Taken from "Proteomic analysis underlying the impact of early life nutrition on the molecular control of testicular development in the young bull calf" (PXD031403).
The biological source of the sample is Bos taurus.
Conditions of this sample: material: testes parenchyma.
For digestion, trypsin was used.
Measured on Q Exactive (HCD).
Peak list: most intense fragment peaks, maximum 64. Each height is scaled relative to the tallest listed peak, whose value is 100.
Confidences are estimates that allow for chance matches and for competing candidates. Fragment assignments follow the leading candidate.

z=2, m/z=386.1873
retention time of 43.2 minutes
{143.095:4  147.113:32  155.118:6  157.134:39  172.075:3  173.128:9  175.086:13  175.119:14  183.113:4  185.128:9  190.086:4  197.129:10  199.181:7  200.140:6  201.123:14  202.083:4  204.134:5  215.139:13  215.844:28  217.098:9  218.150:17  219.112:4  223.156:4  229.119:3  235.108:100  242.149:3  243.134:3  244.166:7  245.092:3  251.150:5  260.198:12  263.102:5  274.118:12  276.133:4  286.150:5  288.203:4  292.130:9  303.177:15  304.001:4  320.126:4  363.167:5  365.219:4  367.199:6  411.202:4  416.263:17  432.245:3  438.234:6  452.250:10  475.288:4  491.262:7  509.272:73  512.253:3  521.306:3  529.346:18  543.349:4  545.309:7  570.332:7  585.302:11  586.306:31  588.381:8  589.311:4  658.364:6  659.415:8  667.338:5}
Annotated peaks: 147.113 is y1 +K, 218.150 is y2 +A, 365.219 is y3 +F, 452.250 is y4 +S, 509.272 is y5 +G, 263.102 is b2 +DF, 320.126 is b3 +G, 200.140 is y2-H2O, 201.123 is y2-NH3, 491.262 is y5-H2O, 245.092 is b2-H2O, 235.108 is a2, 292.130 is a3, 363.167 is internal GSFA
Suggested sequence: DFGSFAK (98%)
Modified residues: none
Theoretical neutral mass: 770.3599 Da
Precursor error: +0.2 ppm
Matched intensity: 41%
Bond coverage: 5 of 6
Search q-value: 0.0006
From protein: Superoxide dismutase [Mn], mitochondrial (SOD2, P41976)
Residues: 124-130
Taxon: Bos taurus
Residues the ladder does not order: D1-F2